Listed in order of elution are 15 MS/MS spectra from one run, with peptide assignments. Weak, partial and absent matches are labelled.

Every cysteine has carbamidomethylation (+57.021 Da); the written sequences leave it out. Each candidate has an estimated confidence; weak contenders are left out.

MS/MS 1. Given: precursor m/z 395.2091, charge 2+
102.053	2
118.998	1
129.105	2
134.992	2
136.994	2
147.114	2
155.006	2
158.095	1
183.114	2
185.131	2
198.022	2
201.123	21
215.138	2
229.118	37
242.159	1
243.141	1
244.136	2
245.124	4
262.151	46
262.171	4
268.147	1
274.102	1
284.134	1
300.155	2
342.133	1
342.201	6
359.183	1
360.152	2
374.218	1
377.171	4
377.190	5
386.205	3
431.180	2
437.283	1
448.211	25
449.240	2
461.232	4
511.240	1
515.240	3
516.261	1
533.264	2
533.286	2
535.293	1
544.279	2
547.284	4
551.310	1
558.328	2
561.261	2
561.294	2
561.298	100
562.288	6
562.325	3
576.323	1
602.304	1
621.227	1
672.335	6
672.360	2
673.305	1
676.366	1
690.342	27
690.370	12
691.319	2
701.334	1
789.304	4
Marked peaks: 262.151 = y2; 377.171 = y3; 448.211 = y4; 561.298 = y5; 690.342 = y6; 229.118 = b2; 342.201 = b3; 158.095 = y1-NH3; 244.136 = y2-H2O; 245.124 = y2-NH3; 360.152 = y3-NH3; 544.279 = y5-NH3; 672.335 = y6-H2O; 673.305 = y6-NH3; 201.123 = a2; 386.205 = precursor-H2O++; 274.102 = int ADS; 300.155 = int LAD; 102.053 = Imm-E
Best candidate: VELADSR (confidence 85%) or something unlisted (confidence 15%)
Formula: C32H56N10O13
Precursor neutral mass: 788.404 Da

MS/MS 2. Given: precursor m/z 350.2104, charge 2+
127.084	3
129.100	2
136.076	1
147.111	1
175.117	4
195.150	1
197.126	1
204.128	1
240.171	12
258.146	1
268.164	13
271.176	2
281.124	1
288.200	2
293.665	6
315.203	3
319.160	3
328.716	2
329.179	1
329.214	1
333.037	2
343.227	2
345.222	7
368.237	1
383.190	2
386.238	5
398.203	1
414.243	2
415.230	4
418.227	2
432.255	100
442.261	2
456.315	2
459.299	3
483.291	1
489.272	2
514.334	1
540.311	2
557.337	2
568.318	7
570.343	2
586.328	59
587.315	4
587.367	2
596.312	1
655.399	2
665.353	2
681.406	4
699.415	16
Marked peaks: 175.117 = y1; 288.200 = y2; 345.222 = y3; 432.255 = y4; 489.272 = y5; 586.328 = y6; 293.665 = y6++; 268.164 = b3; 271.176 = y2-NH3; 414.243 = y4-H2O; 415.230 = y4-NH3; 568.318 = y6-H2O; 240.171 = a3
Best candidate: LPGSGLR (confidence 45%) or LPGSGIR (confidence 45%)
Precursor neutral mass: 698.406 Da

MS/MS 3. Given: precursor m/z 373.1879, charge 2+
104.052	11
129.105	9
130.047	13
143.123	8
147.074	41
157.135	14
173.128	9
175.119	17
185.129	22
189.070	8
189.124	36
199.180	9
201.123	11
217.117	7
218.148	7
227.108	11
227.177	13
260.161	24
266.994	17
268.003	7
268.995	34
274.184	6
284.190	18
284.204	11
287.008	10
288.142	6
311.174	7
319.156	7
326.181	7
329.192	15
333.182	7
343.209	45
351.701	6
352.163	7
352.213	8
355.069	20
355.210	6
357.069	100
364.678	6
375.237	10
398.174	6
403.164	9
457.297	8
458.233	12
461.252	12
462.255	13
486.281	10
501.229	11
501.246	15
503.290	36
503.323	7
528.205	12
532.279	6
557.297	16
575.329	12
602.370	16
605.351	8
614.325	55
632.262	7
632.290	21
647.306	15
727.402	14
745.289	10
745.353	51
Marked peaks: 175.119 = y1; 343.209 = y3; 458.233 = y4; 557.297 = y5; 614.325 = y6; 189.070 = b2; 403.164 = b4; 326.181 = y3-NH3; 364.678 = precursor-NH3++; 104.052 = Imm-M
Best candidate: MGVDPAR (confidence 85%) or something unlisted (confidence 15%)
Formula: C30H52N10O10S
Precursor neutral mass: 744.361 Da

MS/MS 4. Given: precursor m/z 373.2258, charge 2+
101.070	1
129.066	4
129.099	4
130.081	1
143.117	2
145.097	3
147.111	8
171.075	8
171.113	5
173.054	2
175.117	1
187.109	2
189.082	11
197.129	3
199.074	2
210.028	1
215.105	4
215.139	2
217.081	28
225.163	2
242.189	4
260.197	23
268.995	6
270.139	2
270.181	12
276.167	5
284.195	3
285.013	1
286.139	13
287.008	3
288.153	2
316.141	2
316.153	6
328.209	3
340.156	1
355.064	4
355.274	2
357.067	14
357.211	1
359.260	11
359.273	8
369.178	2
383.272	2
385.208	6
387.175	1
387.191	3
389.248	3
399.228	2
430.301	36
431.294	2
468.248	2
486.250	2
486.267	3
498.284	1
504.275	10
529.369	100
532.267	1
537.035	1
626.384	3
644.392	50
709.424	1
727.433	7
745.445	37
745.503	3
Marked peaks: 147.111 = y1; 260.197 = y2; 359.260 = y3; 430.301 = y4; 529.369 = y5; 644.392 = y6; 217.081 = b2; 316.153 = b3; 387.191 = b4; 486.250 = b5; 626.384 = y6-H2O; 199.074 = b2-H2O; 369.178 = b4-H2O; 468.248 = b5-H2O; 288.153 = a3; 745.445 = precursor; 143.117 = int VA-CO; 171.113 = int VA; 270.181 = int VAV; 284.195 = int AVL; 286.139 = int DVA; 385.208 = int DVAV
Best candidate: TDVAVLK (confidence 90%)
Formula: C33H60N8O11
Precursor neutral mass: 744.437 Da

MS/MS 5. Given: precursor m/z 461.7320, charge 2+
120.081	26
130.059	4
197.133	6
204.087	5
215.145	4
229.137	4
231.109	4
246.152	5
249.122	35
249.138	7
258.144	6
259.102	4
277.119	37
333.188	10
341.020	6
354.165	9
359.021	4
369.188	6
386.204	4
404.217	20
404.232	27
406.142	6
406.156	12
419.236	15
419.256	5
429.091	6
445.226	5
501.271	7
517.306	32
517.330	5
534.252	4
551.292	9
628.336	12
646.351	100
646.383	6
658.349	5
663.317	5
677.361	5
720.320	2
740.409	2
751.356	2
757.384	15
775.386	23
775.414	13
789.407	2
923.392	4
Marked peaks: 246.152 = y2; 333.188 = y3; 404.232 = y4; 517.306 = y5; 646.351 = y6; 775.386 = y7; 277.119 = b2; 406.156 = b3; 628.336 = y6-H2O; 757.384 = y7-H2O; 249.122 = a2; 120.081 = Imm-F
Best candidate: FEELASAR (confidence 95%)
Formula: C40H63N11O14
Source protein: Chaperone protein DnaK (dnaK, Q4ZNP7)
Protein's organism: Pseudomonas syringae
Precursor neutral mass: 921.449 Da

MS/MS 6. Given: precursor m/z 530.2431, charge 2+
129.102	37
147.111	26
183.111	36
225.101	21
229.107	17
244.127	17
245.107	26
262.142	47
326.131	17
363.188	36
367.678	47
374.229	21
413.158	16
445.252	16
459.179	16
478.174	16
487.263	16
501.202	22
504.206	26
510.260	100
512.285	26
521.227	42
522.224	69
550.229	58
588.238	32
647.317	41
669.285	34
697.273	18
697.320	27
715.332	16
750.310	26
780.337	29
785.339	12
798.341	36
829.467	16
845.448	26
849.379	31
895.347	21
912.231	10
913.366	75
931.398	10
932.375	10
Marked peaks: 147.111 = y1; 262.142 = y2; 363.188 = y3; 510.260 = y4; 647.317 = y5; 367.678 = y6++; 849.379 = y7; 326.131 = b3; 550.229 = b5; 798.341 = b7; 913.366 = b8; 129.102 = y1-H2O; 244.127 = y2-H2O; 931.398 = y8-NH3; 780.337 = b7-H2O; 895.347 = b8-H2O; 183.111 = a2; 521.227 = precursor-H2O++; 225.101 = int SH
Best candidate: (-17.03)-QVDSHFTDK (confidence 95%)
Formula: C46H66N12O17
Precursor neutral mass: 1058.472 Da

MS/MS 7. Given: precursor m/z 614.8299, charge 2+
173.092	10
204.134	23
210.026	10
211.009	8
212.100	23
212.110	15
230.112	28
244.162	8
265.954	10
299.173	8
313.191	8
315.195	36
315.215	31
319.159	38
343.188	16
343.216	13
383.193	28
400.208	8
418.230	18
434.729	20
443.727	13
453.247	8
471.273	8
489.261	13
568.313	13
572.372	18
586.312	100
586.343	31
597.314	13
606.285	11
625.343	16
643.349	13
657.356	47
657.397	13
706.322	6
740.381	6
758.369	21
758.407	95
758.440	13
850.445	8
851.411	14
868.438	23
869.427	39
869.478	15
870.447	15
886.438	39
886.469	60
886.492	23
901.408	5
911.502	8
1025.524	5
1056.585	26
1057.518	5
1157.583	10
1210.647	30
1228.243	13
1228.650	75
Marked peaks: no assignments
Best candidate: unassigned
Precursor neutral mass: 1227.645 Da

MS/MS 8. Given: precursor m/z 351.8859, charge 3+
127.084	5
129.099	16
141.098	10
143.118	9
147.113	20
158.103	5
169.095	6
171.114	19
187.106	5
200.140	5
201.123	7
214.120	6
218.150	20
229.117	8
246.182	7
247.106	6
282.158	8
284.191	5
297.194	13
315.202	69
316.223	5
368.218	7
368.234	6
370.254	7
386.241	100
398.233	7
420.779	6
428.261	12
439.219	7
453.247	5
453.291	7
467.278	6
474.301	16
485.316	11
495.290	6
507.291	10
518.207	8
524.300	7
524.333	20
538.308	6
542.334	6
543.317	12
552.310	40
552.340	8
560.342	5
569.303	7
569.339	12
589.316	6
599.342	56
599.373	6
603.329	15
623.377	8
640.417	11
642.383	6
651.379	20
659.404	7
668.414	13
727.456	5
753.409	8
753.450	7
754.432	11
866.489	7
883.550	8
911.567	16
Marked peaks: 147.113 = y1; 218.150 = y2; 315.202 = y3; 158.103 = y3++; 386.241 = y4; 753.450 = y8; 200.140 = b2; 398.233 = b4; 668.414 = b7; 201.123 = y2-NH3; 297.194 = y3-H2O; 651.379 = b7-NH3; 640.417 = a7
Best candidate: KATPAKAAPAK (confidence 55%) or PAATKAKAPAK (confidence 30%) or something unlisted (confidence 15%)
Precursor neutral mass: 1052.636 Da

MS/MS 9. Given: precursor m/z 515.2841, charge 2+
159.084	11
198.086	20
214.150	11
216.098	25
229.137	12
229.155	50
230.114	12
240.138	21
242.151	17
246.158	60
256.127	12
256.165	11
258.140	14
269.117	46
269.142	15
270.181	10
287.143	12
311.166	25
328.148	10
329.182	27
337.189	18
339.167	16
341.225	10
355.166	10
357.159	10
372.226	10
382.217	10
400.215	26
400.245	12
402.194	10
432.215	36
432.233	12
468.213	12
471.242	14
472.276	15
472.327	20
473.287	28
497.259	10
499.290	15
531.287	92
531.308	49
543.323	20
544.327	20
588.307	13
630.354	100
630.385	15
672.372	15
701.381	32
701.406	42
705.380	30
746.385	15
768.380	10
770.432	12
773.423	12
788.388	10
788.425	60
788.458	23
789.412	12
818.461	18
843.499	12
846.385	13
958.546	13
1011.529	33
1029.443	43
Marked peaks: 246.158 = y2; 432.215 = y4; 531.287 = y5; 630.354 = y6; 701.406 = y7; 788.425 = y8; 958.546 = y10; 242.151 = b3; 329.182 = b4; 400.215 = b5; 499.290 = b6; 311.166 = b4-H2O; 372.226 = a5; 270.181 = int AVV
Best candidate: AGLSAVVADAR (confidence 90%)
Formula: C43H76N14O15
Source protein: Large ribosomal subunit protein uL10 (rplJ, Q4ZMN5)
Protein's organism: Pseudomonas syringae
Precursor neutral mass: 1028.554 Da

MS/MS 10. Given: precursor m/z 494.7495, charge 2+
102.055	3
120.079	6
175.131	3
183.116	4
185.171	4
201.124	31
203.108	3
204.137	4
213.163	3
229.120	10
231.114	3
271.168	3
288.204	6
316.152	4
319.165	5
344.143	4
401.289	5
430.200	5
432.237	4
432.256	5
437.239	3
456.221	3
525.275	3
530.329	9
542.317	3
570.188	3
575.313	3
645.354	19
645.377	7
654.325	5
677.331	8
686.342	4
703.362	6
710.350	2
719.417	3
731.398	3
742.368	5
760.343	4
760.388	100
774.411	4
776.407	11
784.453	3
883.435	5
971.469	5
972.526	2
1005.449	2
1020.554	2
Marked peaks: 288.204 = y2; 401.289 = y3; 530.329 = y4; 645.354 = y5; 760.388 = y6; 437.239 = y7++; 229.120 = b2; 344.143 = b3; 742.368 = y6-H2O; 201.124 = a2; 316.152 = a3; 102.055 = Imm-E
Best candidate: DLDDEIIR (confidence 95%)
Formula: C41H69N11O17
Precursor neutral mass: 987.484 Da

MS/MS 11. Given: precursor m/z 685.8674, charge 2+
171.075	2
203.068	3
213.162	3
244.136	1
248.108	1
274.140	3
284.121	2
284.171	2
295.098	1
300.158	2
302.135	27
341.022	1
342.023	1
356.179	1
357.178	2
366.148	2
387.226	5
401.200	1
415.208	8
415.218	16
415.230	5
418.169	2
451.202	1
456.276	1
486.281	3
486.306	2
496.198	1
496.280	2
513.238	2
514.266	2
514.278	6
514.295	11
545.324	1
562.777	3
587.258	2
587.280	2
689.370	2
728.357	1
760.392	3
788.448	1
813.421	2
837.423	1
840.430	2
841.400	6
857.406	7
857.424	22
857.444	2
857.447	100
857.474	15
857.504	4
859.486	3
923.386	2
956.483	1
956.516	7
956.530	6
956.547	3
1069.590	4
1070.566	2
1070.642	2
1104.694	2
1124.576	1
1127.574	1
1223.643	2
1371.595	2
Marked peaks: 689.370 = y6; 760.392 = y7; 857.447 = y8; 956.516 = y9; 1069.590 = y10; 203.068 = b2; 302.135 = b3; 415.218 = b4; 514.295 = b5; 840.430 = y8-NH3; 284.121 = b3-H2O; 496.280 = b5-H2O; 274.140 = a3; 387.226 = a4; 213.162 = int VL; 300.158 = int ELG; 357.178 = int NEL
Best candidate: SDVLVPATNELGR (confidence 95%)
Formula: C58H99N17O21
Precursor neutral mass: 1369.720 Da

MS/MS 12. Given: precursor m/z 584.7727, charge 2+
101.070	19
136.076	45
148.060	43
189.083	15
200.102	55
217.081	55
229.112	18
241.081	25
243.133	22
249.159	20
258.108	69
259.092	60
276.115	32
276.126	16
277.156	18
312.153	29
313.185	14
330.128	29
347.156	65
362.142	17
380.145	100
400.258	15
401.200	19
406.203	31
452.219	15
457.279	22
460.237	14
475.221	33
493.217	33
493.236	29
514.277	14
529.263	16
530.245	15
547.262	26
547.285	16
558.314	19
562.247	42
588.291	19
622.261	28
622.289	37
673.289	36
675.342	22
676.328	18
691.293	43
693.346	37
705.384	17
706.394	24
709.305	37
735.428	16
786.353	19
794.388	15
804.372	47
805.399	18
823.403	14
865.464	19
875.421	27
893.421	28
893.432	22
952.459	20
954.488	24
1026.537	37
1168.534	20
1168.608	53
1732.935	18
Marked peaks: 148.060 = y1; 276.115 = y2; 347.156 = y3; 460.237 = y4; 547.262 = y5; 676.328 = y6; 952.459 = y8; 217.081 = b2; 380.145 = b3; 493.236 = b4; 622.261 = b5; 709.305 = b6; 893.421 = b8; 258.108 = y2-H2O; 259.092 = y2-NH3; 330.128 = y3-NH3; 529.263 = y5-H2O; 530.245 = y5-NH3; 475.221 = b4-H2O; 691.293 = b6-H2O; 804.372 = b7-H2O; 875.421 = b8-H2O; 189.083 = a2; 1168.534 = precursor; 200.102 = int AQ; 243.133 = int LE; 249.159 = int YL-CO; 277.156 = int YL; 313.185 = int IAQ; 401.200 = int ESIA; 101.070 = Imm-Q; 136.076 = Imm-Y
Best candidate: SEYLESIAQE (confidence 99%)
Formula: C50H77N11O21
Precursor neutral mass: 1167.531 Da

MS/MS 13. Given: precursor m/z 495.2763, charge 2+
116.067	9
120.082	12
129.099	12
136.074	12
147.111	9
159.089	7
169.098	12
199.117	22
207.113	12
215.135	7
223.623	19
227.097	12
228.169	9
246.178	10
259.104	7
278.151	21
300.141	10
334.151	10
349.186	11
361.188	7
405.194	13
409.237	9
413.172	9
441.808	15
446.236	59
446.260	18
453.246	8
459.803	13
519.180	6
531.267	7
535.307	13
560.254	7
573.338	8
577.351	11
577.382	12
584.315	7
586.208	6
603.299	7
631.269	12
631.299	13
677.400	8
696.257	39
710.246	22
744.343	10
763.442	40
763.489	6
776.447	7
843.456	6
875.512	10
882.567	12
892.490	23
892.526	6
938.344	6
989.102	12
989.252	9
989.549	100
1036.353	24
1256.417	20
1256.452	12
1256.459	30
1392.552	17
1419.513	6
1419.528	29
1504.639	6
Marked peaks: no assignments
Best candidate: unassigned
Precursor neutral mass: 988.538 Da

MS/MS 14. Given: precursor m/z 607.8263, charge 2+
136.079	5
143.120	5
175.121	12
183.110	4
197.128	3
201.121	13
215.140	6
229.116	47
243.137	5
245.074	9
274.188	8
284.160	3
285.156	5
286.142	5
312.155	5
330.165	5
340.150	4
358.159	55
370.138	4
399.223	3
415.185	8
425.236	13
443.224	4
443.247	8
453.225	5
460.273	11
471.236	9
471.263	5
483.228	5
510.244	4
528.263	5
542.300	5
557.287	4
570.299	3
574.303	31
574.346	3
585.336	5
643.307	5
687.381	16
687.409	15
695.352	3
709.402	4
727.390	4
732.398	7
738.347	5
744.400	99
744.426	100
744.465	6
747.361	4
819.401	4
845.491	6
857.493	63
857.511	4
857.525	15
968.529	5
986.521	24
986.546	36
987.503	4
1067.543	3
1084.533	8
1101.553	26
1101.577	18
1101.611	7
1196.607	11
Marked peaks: 175.121 = y1; 274.188 = y2; 460.273 = y3; 574.303 = y4; 687.381 = y5; 744.426 = y6; 857.493 = y7; 986.546 = y8; 1101.577 = y9; 229.116 = b2; 358.159 = b3; 528.263 = b5; 443.247 = y3-NH3; 557.287 = y4-NH3; 727.390 = y6-NH3; 968.529 = y8-H2O; 1084.533 = y9-NH3; 340.150 = b3-H2O; 453.225 = b4-H2O; 201.121 = a2; 330.165 = a3; 245.074 = int DE; 285.156 = int GLN; 415.185 = int DELG; 471.236 = int GLNW
Best candidate: LDELGLNWVR (confidence 99%)
Formula: C55H87N15O16
Precursor neutral mass: 1213.638 Da

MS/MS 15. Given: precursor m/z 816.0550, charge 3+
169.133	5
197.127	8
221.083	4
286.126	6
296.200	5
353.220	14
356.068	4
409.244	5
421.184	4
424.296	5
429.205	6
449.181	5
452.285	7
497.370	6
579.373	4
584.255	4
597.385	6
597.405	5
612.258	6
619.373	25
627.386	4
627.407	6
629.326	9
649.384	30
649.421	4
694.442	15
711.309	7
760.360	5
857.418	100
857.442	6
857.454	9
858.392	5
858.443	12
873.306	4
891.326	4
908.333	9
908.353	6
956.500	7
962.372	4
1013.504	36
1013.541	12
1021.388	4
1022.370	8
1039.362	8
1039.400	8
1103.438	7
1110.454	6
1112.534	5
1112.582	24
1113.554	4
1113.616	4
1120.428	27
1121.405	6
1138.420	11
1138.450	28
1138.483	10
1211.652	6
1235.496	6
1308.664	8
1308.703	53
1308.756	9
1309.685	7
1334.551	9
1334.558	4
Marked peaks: no assignments
Best candidate: no reliable match
Precursor neutral mass: 2445.143 Da

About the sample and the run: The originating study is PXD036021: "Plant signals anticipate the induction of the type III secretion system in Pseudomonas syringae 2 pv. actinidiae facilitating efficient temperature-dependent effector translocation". Sample origin: Pseudomonas syringae. Secretome of Pseudomonas syringae pv. actinidiae biovar 3 was compared after 24 h in hrp-inducing minimal medium with or without kiwifruit or tomato leaf extract. The study asks how plant signals and temperature affect type III secretion and protein secretion. Enzyme: trypsin. MS used: TripleTOF 5600.